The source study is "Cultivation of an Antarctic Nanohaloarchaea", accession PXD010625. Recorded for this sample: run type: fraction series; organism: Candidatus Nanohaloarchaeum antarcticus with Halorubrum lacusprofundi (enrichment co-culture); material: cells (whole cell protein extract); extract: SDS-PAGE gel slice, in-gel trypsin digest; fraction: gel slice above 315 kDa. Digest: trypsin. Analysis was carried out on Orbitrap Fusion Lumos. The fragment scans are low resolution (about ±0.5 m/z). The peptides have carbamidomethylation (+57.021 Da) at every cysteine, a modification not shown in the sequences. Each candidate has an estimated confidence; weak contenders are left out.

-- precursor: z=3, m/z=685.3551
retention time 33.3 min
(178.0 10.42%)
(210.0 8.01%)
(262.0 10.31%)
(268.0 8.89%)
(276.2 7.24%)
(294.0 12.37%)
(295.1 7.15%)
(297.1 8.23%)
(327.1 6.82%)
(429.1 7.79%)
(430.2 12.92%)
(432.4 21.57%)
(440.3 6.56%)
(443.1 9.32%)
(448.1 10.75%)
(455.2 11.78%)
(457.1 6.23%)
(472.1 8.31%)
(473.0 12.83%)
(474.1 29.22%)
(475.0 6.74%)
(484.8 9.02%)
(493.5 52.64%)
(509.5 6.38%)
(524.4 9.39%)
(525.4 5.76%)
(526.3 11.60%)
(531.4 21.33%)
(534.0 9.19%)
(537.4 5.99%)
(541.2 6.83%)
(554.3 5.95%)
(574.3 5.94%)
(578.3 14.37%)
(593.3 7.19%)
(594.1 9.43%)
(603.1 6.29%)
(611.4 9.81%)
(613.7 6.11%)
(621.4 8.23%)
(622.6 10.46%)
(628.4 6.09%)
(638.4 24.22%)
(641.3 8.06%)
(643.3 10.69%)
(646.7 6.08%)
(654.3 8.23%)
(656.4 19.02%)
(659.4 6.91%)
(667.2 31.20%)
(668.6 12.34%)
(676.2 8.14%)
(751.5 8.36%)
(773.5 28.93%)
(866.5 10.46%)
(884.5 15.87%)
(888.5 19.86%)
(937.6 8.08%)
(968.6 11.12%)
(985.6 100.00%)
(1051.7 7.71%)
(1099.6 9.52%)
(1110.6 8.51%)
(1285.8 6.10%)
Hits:
1. QLAETILDANPDNQVGVTR (confidence 0.99)
Mods: none
Molecular formula: C86H144N26O32
Error: -0.3 ppm
Share of listed intensity explained: 48%
Measured neutral mass: 2053.043 Da
Order taken from the database: Q1-I6, G16-V17, T18-R19
Matched peaks:
- 276.2: y2
- 432.4: y4
- 493.5: y9++
- 526.3: b5-NH3 or b10-H2O++
- 531.4: y5
- 628.4: a6
- 638.4: b6-H2O
- 641.3: b12++
- 643.3: y12++
- 656.4: b6
- 659.4: y6
- 751.5: b7-H2O
- 773.5: y7
- 866.5: b8-H2O
- 884.5: b8
- 888.5: y8
- 985.6: y9
- 1051.7: b10-H2O
- 1099.6: y10
- 1285.8: y12